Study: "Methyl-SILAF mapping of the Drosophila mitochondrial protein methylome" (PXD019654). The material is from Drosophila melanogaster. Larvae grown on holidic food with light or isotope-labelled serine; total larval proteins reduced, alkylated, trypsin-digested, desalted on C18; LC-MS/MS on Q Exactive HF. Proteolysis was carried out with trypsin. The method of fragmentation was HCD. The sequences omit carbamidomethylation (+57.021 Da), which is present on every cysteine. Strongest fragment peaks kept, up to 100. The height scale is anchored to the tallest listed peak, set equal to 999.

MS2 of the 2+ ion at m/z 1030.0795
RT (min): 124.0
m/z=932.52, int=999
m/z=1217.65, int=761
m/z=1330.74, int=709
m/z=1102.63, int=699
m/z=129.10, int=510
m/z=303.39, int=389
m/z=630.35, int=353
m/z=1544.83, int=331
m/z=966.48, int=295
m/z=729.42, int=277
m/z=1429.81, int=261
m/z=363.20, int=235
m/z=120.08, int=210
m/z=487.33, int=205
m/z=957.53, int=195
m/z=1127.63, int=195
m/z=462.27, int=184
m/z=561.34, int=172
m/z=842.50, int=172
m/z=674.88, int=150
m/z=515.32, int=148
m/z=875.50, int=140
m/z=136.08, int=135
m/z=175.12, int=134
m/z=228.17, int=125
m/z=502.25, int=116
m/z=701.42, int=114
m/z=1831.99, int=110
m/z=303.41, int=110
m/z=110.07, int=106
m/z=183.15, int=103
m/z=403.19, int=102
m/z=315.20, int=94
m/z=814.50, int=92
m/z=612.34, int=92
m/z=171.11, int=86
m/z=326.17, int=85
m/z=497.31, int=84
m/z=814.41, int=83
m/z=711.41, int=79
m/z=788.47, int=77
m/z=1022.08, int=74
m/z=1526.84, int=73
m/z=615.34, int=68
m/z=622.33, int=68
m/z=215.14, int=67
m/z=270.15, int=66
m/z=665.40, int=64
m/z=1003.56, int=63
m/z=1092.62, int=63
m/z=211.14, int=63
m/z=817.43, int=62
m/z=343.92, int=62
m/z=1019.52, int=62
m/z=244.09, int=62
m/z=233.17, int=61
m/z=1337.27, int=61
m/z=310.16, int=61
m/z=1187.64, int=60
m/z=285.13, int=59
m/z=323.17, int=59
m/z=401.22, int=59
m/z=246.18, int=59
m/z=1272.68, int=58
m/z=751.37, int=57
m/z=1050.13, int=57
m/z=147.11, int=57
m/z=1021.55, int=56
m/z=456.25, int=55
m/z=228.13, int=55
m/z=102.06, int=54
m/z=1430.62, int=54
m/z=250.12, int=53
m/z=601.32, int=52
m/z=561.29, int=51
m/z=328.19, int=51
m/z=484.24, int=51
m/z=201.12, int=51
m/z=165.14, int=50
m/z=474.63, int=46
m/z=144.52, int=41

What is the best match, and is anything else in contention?
KVSSIDVLDAVGSNIVVSTR
Match probability: 99%
Other contenders: nothing close

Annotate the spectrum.
- 175.12: y1
- 363.20: y3
- 462.27: y4
- 561.34: y5
- 788.47: y7
- 875.50: y8
- 932.52: y9
- 1102.63: y11
- 1217.65: y12
- 1330.74: y13
- 1429.81: y14
- 1544.83: y15
- 1831.99: y18
- 228.17: b2
- 315.20: b3
- 515.32: b5
- 630.35: b6
- 729.42: b7
- 842.50: b8
- 957.53: b9
- 1127.63: b11
- 1526.84: y15-H2O
- 211.14: b2-NH3
- 497.31: b5-H2O
- 612.34: b6-H2O
- 711.41: b7-H2O
- 487.33: a5
- 701.42: a7
- 171.11: internal AV
- 201.12: internal SI
- 228.13: internal NI
- 328.19: internal IDV
- 403.19: internal SSID